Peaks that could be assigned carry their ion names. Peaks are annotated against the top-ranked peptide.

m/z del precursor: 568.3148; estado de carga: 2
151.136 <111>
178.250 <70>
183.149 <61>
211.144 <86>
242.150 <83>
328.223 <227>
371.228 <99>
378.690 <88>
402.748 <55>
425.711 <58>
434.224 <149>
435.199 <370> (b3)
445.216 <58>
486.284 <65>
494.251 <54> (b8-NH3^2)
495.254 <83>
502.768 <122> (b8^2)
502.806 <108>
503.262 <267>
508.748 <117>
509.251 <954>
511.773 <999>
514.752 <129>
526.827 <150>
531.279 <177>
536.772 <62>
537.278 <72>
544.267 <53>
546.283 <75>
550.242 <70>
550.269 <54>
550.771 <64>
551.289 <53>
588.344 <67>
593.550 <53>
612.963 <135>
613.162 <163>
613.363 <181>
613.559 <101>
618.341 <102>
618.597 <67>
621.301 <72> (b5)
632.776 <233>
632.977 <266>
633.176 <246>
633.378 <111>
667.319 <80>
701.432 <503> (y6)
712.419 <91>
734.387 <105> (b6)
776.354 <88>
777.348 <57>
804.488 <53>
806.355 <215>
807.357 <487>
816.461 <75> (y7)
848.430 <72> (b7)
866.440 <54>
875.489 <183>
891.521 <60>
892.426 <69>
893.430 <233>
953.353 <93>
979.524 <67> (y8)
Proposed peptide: RYDSVINRL
Estimated probability: 90%
Mass error: +0.4 ppm; Bonds covered: 7 of 8; Source protein: Pre-mRNA cleavage complex 2 protein Pcf11 (PCF11, O94913); Position in protein: 1329-1337; Organism: Homo sapiens; Measured neutral mass: 1134.615 Da; Order not shown by the fragments: S4-V5

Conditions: Sample species: Homo sapiens. Note that the peptides were measured with no protease digestion. Which fragmentation method? CID.